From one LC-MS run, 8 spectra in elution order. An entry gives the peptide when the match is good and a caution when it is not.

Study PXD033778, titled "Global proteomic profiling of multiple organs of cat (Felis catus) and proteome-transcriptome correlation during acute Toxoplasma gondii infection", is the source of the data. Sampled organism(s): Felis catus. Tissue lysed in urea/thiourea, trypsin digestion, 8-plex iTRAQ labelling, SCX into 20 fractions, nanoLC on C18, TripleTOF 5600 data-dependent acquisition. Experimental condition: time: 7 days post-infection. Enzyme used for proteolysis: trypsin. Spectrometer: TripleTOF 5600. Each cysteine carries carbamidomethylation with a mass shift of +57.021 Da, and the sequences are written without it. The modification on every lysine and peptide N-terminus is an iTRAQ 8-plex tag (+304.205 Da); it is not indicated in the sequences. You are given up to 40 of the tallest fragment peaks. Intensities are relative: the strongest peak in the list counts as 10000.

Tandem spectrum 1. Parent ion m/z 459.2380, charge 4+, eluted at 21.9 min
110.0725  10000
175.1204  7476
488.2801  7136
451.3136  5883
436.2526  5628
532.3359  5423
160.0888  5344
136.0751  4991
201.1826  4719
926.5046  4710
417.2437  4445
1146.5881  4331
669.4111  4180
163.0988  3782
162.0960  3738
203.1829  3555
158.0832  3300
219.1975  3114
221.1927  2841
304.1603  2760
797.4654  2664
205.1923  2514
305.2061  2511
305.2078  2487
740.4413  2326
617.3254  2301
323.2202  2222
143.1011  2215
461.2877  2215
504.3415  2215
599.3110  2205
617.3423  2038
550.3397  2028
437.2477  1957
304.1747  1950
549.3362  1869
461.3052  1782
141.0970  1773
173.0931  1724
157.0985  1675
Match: VGGHAAEYGAEALER
P(correct): 99%
Close rivals: none in contention
Modifications: only the fixed ones | Matched intensity: 39%
Annotation: H immonium = 110.0725, Y immonium = 136.0751, y1 = 175.1204, y2 = 304.1603, y3 = 417.2437, b2 = 461.3052, y4 = 488.2801, y5-H2O = 599.3110, y5 = 617.3254, b6 = 797.4654, b7 = 926.5046, b9 = 1146.5881

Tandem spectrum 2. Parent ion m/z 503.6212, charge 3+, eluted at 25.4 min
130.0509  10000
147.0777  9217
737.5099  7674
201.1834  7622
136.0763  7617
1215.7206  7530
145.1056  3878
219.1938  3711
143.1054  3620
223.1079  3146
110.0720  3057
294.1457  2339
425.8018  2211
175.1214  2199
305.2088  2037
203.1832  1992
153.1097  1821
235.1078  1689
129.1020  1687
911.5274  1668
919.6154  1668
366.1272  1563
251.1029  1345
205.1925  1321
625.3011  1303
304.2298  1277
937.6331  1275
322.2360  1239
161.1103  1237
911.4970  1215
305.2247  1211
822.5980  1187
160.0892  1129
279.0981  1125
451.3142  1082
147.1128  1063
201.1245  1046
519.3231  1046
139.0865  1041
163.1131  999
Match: KLSYDFQ
P(correct): 95%
Close rivals: none in contention
Modifications: only the fixed ones | Matched intensity: 54%
Annotation: y1-NH3 = 130.0509, Y immonium = 136.0763, y1 = 147.0777, int(LS) = 201.1245, int(SY-CO) = 223.1079, int(SY) = 251.1029, int(YD) = 279.0981, y2 = 294.1457, int(SYD) = 366.1272, b2++ = 425.8018, b1 = 737.5099, a2 = 822.5980, b3-H2O = 919.6154, b3 = 937.6331, b5 = 1215.7206

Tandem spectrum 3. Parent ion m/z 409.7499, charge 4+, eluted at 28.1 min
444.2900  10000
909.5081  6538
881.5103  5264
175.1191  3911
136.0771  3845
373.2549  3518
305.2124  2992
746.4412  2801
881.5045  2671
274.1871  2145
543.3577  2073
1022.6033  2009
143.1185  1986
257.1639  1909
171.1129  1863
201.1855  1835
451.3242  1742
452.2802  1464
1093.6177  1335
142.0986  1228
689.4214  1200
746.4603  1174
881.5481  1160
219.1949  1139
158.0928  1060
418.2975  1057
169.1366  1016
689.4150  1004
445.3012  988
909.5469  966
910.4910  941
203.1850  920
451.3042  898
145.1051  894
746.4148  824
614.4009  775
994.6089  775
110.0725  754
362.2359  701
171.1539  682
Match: RVEGYLAVAVVR
P(correct): 99%
Close rivals: none in contention
Modifications: only the fixed ones | Matched intensity: 69%
Annotation: Y immonium = 136.0771, int(AV-CO) = 143.1185, y1-NH3 = 158.0928, int(AV) = 171.1129, y1 = 175.1191, y2-NH3 = 257.1639, y2 = 274.1871, cleaved tag = 305.2124, y3 = 373.2549, y4 = 444.2900, y5 = 543.3577, y6 = 614.4009, b3 = 689.4214, b4 = 746.4412, a5 = 881.5103, b5 = 909.5081, b6 = 1022.6033, b7 = 1093.6177

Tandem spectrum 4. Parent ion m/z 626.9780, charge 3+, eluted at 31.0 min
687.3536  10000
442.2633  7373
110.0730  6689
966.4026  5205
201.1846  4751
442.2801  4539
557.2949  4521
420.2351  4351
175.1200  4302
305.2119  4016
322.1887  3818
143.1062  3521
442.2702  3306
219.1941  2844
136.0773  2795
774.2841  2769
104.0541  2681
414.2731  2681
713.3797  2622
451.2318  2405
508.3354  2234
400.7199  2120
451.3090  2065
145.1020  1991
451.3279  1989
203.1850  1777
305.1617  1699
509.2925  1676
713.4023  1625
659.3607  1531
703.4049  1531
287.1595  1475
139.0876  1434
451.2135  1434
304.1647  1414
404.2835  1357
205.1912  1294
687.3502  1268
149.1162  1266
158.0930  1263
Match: DHMVSPAAIAFMER
P(correct): 50%
Close rivals: something else [50%]
Annotation: M immonium = 104.0541, H immonium = 110.0730, y1-NH3 = 158.0930, y1 = 175.1200, y2 = 304.1647, cleaved tag = 305.2119, b1 = 420.2351, b2 = 557.2949

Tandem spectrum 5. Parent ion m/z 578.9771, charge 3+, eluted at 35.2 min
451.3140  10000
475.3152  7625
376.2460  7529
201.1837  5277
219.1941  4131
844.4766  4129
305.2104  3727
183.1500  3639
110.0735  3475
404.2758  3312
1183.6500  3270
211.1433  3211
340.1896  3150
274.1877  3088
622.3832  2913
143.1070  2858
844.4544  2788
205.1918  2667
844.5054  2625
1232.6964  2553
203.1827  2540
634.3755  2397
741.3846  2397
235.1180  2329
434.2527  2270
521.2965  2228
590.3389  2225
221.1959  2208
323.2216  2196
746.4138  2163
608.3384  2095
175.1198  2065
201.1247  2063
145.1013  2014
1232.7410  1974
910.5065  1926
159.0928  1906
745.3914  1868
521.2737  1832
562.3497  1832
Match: ESLVNFAMQHVR
P(correct): 90%
Close rivals: none in contention
Modifications: only the fixed ones | Matched intensity: 14%
Annotation: H immonium = 110.0735, y1 = 175.1198, y2 = 274.1877, b1 = 434.2527, b2 = 521.2965, b3 = 634.3755, y6 = 741.3846

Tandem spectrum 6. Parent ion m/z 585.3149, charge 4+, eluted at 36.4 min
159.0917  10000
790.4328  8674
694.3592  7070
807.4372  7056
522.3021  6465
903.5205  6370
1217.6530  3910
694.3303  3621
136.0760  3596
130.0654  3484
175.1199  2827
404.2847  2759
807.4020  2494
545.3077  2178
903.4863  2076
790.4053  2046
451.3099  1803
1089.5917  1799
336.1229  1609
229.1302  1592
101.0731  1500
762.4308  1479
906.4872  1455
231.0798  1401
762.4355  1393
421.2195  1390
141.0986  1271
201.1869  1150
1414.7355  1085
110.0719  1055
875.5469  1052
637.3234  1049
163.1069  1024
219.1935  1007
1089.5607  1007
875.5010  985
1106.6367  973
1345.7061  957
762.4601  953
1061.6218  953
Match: RAEEIWQQSVIGDYLAR
P(correct): 99%
Close rivals: none in contention
Modifications: only the fixed ones | Matched intensity: 66%
Annotation: Y immonium = 136.0760, W immonium = 159.0917, y1 = 175.1199, y2-NH3 = 229.1302, y4 = 522.3021, b6++ = 545.3077, y5 = 637.3234, y6 = 694.3592, a4 = 762.4355, y7-NH3 = 790.4053, b4 = 790.4328, y7 = 807.4372, b5 = 903.5205, y8 = 906.4872, b6 = 1089.5917, b7 = 1217.6530, b8 = 1345.7061, b9-H2O = 1414.7355

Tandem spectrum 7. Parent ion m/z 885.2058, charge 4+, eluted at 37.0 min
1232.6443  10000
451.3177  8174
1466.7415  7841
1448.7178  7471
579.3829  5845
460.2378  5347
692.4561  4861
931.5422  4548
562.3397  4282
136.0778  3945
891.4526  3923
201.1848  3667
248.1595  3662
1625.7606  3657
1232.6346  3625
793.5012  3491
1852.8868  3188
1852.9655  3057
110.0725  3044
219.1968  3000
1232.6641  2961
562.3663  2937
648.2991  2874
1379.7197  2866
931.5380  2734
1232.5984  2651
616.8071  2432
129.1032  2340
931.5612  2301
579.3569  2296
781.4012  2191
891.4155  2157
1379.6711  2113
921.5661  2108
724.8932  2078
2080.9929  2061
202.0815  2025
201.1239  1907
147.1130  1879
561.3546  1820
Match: RLLEDGEDFSLSDALDTSNSFQTIQK
P(correct): 90%
Close rivals: none in contention
Modifications: only the fixed ones | Matched intensity: 54%
Annotation: int(SL) = 201.1239, int(SN) = 202.0815, y1 = 451.3177, y2-NH3 = 562.3397, y2 = 579.3829, y3 = 692.4561, b11-H2O++ = 781.4012, y4 = 793.5012, b13++ = 891.4526, y5 = 921.5661, b5 = 931.5422, b8 = 1232.6443, b9 = 1379.7197, b10-H2O = 1448.7178, b10 = 1466.7415, b14 = 1852.8868, b16 = 2080.9929

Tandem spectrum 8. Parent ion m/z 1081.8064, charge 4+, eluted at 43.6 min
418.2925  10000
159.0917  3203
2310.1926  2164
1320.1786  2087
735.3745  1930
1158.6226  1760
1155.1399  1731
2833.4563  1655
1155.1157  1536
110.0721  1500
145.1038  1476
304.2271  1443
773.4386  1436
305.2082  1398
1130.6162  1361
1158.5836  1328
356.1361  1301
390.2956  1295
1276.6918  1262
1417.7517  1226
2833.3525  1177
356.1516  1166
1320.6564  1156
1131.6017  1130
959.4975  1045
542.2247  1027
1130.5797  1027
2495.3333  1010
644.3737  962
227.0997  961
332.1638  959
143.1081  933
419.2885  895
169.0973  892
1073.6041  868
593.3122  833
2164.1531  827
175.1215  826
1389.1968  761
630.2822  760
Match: LPEEWAQWFGHSGWPGYVRPLPAVEGPAAVAAPAYSR
P(correct): 90%
Close rivals: none in contention
Modifications: only the fixed ones | Matched intensity: 61%
Annotation: H immonium = 110.0721, W immonium = 159.0917, int(PA) = 169.0973, y1 = 175.1215, int(PAY) = 332.1638, a1 = 390.2956, b1 = 418.2925, int(PEEW) = 542.2247, y5 = 593.3122, y7 = 735.3745, b4 = 773.4386, b5 = 959.4975, y12 = 1130.5797, a7 = 1130.6162, y23++ = 1155.1157, b7 = 1158.6226, y25++ = 1276.6918, y26++ = 1320.1786, y24 = 2495.3333, y28 = 2833.4563